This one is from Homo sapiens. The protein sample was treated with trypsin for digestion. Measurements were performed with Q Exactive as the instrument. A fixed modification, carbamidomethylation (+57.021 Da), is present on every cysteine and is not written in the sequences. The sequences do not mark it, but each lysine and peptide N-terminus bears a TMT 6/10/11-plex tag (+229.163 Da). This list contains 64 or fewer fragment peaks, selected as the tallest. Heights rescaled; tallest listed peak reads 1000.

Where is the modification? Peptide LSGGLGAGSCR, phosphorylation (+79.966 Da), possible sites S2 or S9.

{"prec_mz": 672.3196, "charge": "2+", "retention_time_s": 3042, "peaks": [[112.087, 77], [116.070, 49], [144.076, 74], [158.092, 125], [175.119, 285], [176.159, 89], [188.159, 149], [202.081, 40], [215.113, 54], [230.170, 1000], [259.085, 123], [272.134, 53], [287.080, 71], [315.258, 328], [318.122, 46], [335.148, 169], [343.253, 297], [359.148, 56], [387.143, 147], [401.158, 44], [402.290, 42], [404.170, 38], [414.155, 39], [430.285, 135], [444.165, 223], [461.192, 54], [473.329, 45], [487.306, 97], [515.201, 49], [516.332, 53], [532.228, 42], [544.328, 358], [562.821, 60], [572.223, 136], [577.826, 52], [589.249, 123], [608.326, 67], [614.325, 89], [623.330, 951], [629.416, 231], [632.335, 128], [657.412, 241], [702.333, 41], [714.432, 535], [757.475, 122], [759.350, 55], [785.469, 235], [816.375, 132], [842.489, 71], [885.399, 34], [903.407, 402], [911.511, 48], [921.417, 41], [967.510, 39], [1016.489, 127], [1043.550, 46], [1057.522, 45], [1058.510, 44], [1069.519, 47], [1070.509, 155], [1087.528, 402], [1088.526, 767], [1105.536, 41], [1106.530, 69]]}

Site assignment: S9 (LSGGLGAGS(ph)CR). A modification at S9 accounts for b4 at 544.328, b5 at 657.412 and b6 at 714.432, whereas one at S2 does not.

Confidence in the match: secure, 99%
What each peak is: tag ion at 230.170 | parent-H3PO4^2+ at 623.330 | b6 at 714.432 | y10-H3PO4 at 903.407 | b4 at 544.328 | a1 at 315.258 | b1 at 343.253 | y1 at 175.119 | b5 at 657.412 | b7 at 785.469 | a5 at 629.416 | y2 at 335.148 | b2 at 430.285 | y9-H3PO4 at 816.375 | y1-NH3 at 158.092 | y6-H3PO4 at 589.249 | a7 at 757.475 | b3 at 487.306 | immonium R-NH3 at 112.087 | b8 at 842.489 | y8-H3PO4 at 759.350 | y4-H3PO4 at 461.192 | a4 at 516.332 | b9-H3PO4 at 911.511 | y2-NH3 at 318.122 | y5-H3PO4 at 532.228 | a2 at 402.290 | y7-H3PO4 at 702.333 | internal SGG at 202.081 | y3-H3PO4 at 404.170